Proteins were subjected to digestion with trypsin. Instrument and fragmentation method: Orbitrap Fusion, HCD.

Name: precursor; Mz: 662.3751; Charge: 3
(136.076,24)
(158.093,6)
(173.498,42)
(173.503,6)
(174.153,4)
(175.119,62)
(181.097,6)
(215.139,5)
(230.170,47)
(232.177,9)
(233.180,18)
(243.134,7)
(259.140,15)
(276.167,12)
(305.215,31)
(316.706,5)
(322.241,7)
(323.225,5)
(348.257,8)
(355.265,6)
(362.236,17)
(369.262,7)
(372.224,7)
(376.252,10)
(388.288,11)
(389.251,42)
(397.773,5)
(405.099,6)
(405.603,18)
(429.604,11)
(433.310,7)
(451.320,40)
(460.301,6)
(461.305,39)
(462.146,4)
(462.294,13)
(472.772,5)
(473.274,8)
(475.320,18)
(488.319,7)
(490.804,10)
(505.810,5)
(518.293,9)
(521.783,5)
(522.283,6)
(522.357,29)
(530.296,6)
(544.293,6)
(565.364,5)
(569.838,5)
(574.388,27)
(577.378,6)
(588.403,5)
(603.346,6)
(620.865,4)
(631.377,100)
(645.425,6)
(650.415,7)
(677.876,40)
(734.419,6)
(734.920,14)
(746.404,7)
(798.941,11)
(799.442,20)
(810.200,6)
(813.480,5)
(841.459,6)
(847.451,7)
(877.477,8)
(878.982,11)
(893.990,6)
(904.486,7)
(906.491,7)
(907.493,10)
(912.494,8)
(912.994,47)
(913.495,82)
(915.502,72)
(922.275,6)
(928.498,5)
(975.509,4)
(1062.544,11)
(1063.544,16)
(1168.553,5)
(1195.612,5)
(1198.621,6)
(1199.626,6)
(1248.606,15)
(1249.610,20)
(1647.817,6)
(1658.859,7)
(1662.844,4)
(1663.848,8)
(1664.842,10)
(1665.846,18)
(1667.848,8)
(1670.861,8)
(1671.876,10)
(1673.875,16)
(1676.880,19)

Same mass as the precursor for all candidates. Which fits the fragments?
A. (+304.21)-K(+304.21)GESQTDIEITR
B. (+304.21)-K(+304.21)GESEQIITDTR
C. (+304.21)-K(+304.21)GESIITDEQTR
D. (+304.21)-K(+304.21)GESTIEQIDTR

A. The counts of b and y ions that match are 18 for A, 9 for B, 9 for C and 9 for D.

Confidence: 0.99
Marked peaks:
y1 +R 175.119
y2 +T 276.167
y3 +I 389.251
y4 +E 518.293
y5 +I 631.377
y6 +D 746.404
y7 +T 847.451
y8 +Q 975.509
y9 +S 1062.544
y11 +GE 1248.606
b1(2+) +(+304.21)-K(+304.21) 369.262
b2(2+) +G 397.773
b3(2+) +E 462.294
b4(2+) +S 505.810
b5(2+) +Q 569.838
b7(2+) +TD 677.876
b8(2+) +I 734.419
b9(2+) +E 798.941
y1-NH3 158.093
y2-NH3 259.140
y3-NH3 372.224
whole tag 305.215
b9(2+) iso1 799.442
y11 iso1 1249.610